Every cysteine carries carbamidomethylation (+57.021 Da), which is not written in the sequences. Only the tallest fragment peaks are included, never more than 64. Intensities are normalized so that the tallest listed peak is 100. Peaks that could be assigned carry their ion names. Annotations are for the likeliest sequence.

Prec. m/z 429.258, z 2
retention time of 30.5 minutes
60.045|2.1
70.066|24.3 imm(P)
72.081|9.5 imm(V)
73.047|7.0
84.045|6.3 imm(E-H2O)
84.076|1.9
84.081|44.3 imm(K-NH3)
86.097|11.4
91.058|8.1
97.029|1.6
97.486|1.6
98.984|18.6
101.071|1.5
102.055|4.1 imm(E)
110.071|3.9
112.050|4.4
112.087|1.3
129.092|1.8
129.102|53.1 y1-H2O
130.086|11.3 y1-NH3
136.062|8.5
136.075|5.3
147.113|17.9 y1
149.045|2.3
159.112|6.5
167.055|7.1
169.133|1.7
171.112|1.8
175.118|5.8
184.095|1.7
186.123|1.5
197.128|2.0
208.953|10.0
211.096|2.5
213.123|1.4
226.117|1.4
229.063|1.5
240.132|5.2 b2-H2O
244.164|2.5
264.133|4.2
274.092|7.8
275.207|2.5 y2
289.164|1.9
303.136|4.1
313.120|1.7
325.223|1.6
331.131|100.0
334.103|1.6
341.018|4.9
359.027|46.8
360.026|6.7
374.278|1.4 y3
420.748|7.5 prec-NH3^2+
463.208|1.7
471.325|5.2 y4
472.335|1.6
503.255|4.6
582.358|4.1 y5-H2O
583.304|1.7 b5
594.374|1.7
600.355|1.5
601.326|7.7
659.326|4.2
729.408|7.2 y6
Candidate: KEEPVKK [0.95]
Modified residues: none
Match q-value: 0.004

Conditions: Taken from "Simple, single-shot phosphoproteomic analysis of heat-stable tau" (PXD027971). Species in the dataset: Macaca mulatta and Rattus norvegicus. The sample: material: dorsolateral prefrontal cortex; time: 19.5 years of age; age group: aged, low tau phosphorylation; extract: heat-stable fraction, TiO2 phosphopeptide enrichment. The protease used was trypsin. Instrument | Q Exactive.